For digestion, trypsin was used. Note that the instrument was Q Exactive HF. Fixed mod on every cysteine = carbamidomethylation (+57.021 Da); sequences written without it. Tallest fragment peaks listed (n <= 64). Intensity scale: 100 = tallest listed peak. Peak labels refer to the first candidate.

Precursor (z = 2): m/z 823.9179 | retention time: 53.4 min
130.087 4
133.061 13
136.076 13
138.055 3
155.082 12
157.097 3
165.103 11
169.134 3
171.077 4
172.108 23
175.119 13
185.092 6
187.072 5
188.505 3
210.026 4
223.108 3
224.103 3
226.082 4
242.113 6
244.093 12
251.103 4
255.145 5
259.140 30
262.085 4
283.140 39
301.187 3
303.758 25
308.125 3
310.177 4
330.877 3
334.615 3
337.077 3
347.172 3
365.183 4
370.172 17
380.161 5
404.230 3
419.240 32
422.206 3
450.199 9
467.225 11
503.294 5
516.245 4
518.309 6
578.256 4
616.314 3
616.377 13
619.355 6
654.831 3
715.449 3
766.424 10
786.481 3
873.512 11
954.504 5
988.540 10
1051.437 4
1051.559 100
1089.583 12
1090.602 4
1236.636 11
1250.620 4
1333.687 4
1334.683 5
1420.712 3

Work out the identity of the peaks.
175.119 [y1 +R]; 419.240 [y3 +PF]; 518.309 [y4 +V]; 619.355 [y5 +T]; 766.424 [y6 +F]; 954.504 [y8 +ST]; 1051.559 [y9 +P]; 1236.636 [y11 +GQ]; 1333.687 [y12 +P]; 1420.712 [y13 +S]; 450.199 [b5-H2O]; 578.256 [b6-H2O]; 224.103 [internal SPG-H2O]; 242.113 [internal SPG]; 283.140 [internal PGQ]; 370.172 [internal SPGQ]; 467.225 [internal PSPGQ]; 1334.683 [y12 M+1]

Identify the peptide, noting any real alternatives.
EPSPGQPSTFTVPFR, secure
Probable second peptide in the scan: YSFCTDSAVLVQTR, charge 2, m/z 823.89; its peaks: 251.103 [b2]; 503.294 [y4]; 616.377 [y5]; 715.449 [y6]; 786.481 [y7]; 873.512 [y8]; 988.540 [y9]; 1089.583 [y10]